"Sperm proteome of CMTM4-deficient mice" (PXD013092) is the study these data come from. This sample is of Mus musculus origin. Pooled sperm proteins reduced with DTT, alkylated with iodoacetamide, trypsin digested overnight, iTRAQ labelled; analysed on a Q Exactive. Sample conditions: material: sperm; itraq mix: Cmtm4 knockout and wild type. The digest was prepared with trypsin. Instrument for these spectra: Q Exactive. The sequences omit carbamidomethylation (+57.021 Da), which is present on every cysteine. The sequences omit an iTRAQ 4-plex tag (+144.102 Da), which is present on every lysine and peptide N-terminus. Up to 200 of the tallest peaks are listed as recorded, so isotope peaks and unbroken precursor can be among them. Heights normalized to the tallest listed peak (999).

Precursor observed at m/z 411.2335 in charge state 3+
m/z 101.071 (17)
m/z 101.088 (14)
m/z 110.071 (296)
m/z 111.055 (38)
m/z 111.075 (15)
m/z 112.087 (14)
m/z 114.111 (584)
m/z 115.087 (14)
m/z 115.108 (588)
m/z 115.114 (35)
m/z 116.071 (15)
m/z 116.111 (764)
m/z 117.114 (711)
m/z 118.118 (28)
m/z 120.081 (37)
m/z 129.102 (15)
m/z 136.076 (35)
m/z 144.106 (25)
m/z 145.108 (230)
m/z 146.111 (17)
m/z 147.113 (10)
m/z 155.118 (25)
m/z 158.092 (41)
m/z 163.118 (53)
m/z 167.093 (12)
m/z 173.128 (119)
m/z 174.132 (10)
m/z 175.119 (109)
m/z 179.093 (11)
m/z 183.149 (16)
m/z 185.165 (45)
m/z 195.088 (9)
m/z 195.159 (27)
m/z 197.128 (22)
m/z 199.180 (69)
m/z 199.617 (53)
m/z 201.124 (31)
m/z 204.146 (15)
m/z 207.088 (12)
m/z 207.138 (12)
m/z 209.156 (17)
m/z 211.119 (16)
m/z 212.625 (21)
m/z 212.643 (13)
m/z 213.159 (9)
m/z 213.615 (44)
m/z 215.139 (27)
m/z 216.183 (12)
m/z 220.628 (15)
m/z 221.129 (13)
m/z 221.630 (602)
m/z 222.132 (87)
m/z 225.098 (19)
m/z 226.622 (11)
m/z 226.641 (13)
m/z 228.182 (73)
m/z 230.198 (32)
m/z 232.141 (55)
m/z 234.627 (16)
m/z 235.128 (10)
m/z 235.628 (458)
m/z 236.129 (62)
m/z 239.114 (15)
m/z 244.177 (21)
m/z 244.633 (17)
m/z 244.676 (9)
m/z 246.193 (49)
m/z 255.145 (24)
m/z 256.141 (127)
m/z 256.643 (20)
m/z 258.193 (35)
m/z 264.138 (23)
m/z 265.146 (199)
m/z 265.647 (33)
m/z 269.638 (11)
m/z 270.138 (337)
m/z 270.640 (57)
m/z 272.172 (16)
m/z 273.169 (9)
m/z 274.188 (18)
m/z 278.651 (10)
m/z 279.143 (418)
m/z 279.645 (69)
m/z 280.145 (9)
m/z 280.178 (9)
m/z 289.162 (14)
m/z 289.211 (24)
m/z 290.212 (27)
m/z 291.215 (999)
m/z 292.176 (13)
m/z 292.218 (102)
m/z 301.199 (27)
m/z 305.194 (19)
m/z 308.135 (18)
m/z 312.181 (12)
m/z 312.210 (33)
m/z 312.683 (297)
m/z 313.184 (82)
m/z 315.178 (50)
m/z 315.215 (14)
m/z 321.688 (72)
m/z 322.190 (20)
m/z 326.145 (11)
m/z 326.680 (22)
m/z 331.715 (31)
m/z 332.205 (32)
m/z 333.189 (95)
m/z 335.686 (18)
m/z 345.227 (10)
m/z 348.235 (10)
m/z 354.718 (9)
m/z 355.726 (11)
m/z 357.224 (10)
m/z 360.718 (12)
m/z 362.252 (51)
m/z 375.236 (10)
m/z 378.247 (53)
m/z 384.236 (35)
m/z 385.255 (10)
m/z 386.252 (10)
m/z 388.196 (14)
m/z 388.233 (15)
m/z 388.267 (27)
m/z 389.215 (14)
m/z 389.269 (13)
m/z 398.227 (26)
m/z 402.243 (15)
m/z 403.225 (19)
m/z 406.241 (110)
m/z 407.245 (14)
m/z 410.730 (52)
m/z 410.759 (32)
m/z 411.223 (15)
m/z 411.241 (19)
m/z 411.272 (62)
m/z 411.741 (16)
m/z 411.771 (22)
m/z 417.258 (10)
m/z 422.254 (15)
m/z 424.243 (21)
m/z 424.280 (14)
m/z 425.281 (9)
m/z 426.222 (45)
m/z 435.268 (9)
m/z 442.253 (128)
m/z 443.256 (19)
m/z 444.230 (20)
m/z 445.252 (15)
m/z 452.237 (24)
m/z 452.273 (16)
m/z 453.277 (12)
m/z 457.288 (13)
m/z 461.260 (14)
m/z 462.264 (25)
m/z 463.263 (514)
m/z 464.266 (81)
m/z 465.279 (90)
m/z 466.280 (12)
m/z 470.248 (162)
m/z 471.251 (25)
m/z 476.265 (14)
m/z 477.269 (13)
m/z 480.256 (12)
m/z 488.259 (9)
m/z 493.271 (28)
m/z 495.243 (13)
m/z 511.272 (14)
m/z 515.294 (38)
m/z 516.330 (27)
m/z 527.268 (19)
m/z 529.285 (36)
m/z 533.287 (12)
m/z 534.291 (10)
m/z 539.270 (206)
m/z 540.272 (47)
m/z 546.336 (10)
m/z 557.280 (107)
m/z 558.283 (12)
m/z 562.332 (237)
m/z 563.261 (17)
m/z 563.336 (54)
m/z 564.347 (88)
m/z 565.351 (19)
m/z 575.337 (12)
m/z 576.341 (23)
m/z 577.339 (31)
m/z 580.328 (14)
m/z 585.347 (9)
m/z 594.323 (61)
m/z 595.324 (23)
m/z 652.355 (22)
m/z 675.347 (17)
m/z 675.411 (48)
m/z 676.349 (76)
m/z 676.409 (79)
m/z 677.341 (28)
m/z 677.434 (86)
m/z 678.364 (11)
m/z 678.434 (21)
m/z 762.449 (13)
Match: STHSLVGDK
Certainty: secure
Mass error: -2.0 ppm
Intensity explained: 64%
Protein: Threonine synthase-like 1 (Thnsl1, Q8BH55)
Position in protein: 48-56
Protein's organism: Mus musculus
Measured neutral mass: 1230.679 Da
Interpreted peaks:
mz,ion
291.215,y1
116.111,reporter
117.114,reporter
115.108,reporter
114.111,reporter
463.263,y3
235.628,b3 2+
279.143,b4 2+
270.138,b4-H2O 2+
110.071,immonium H
562.332,y4
145.108,cleaved tag
539.270,b4-H2O
470.248,b3
442.253,a3
173.128,int SL-CO
406.241,y2
557.280,b4
292.218,y1 M+1
333.189,b2
464.266,y3 M+1
279.645,b4 2+ M+1
236.129,b3 2+ M+1
270.640,b4-H2O 2+ M+1
232.141,b1
563.336,y4 M+1
315.178,b2-H2O
675.411,y5
540.272,b4-H2O M+1
185.165,int LV-CO
529.285,a4
115.114,reporter
201.124,int SL
118.118,reporter M+1
471.251,b3 M+1
452.237,b3-H2O
326.680,b5-H2O 2+
652.355,b5-H2O
305.194,a2
443.256,a3 M+1
225.098,int HS
335.686,b5 2+
274.188,y1-NH3
308.135,int THS-H2O
146.111,cleaved tag M+1
211.119,int TH-CO
204.146,a1
445.252,y3-H2O
111.075,immonium H M+1
388.233,y2-H2O
239.114,int TH
389.215,y2-NH3
407.245,y2 M+1
762.449,y6
558.283,b4 M+1
207.088,int HS-H2O
226.622,b3-H2O 2+
326.145,int THS
174.132,int SL-CO M+1
213.159,int LV
280.145,b4 2+ M+2